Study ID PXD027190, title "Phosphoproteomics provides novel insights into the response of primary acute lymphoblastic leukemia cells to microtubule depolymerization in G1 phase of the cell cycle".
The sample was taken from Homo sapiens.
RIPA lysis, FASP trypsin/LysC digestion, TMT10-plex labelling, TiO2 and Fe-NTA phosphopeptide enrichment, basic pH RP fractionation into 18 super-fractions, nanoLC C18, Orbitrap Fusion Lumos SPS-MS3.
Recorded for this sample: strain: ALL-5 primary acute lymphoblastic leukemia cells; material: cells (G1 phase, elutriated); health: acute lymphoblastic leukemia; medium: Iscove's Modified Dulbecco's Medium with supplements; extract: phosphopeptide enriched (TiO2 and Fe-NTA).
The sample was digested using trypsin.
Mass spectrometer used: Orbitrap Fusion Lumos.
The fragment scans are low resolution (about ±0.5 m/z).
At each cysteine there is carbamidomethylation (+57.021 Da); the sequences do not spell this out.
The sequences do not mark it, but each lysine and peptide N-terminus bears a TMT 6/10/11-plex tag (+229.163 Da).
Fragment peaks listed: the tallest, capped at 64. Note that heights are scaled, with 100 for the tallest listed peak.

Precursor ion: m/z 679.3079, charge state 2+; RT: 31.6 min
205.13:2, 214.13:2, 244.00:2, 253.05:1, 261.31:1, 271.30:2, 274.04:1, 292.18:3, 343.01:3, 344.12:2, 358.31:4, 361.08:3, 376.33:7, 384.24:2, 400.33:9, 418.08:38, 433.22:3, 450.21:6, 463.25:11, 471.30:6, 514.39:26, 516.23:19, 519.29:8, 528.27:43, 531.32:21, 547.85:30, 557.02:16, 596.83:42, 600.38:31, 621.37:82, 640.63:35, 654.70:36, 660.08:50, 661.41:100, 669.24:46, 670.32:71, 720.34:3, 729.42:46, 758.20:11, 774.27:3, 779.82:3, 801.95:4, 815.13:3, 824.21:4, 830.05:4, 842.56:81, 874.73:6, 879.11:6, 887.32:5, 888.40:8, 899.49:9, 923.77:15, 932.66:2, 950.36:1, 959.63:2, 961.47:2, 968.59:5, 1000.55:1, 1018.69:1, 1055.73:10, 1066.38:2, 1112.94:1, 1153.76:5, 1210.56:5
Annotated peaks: y2 +GE = 205.13 | y3 +S = 292.18 | y5 +GS[Phospho] = 516.23 | y7 +EL = 758.20 | y8 +E = 887.32 | b1 +Q = 358.31 | b2 +L = 471.30 | b3 +E = 600.38 | b4 +E = 729.42 | b5 +L = 842.56 | b6 +G = 899.49 | b9 +S[Phospho]SG = 1210.56 | y4-H3PO4 = 361.08 | y5-H3PO4 = 418.08 | y6-H3PO4 = 531.32 | b7-H3PO4 = 968.59 | p-H2O++ = 670.32
Suggested sequence: QLEELGS[Phospho]SGE
Posterior probability: 0.85
Other contenders: QLEELGSS[Phospho]GE [0.15]
Monoisotopic mass: 1356.6013 Da
Precursor mass error: -0.0 ppm
Bonds covered: 9 of 9
Protein match: Centrosomal protein of 83 kDa (CEP83, Q9Y592)
Species: Homo sapiens
Precursor neutral mass: 1356.601 Da
Order not shown by the fragments: none